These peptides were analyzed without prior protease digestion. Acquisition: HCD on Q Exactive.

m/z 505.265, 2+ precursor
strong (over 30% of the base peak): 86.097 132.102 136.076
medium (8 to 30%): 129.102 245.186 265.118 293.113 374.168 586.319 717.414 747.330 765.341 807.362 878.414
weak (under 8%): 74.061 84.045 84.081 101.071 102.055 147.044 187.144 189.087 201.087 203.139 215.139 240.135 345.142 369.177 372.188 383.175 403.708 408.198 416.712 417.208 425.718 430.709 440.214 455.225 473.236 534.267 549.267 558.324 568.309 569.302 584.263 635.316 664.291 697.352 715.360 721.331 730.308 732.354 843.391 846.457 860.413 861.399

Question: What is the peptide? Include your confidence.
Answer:
  YEKQDTLL (99%)

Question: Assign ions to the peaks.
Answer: {"y1 +L": 132.102, "y2 +L": 245.186, "y6": 717.414, "y7 +E": 846.457, "b2 +YE": 293.113, "b4 +KQ": 549.267, "b5 +D": 664.291, "b6 +T": 765.341, "b6++": 383.175, "b6-H2O": 747.330, "b6-H2O++": 374.168, "b7-H2O": 860.413, "b7-NH3": 861.399, "b7-H2O++": 430.709, "a2": 265.118, "internal-TL-CO": 187.144, "internal-TL": 215.139, "internal-QDT": 345.142, "internal-KQD": 372.188, "internal-KQDT": 473.236, "T immonium": 74.061, "E-H2O immonium": 84.045, "K-NH3 immonium": 84.081, "L/I immonium": 86.097, "Q immonium": 101.071, "E immonium": 102.055, "Y immonium": 136.076}

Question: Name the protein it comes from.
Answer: Dolichyl-diphosphooligosaccharide--protein glycosyltransferase subunit STT3A (STT3A, P46977), residues 11 to 18.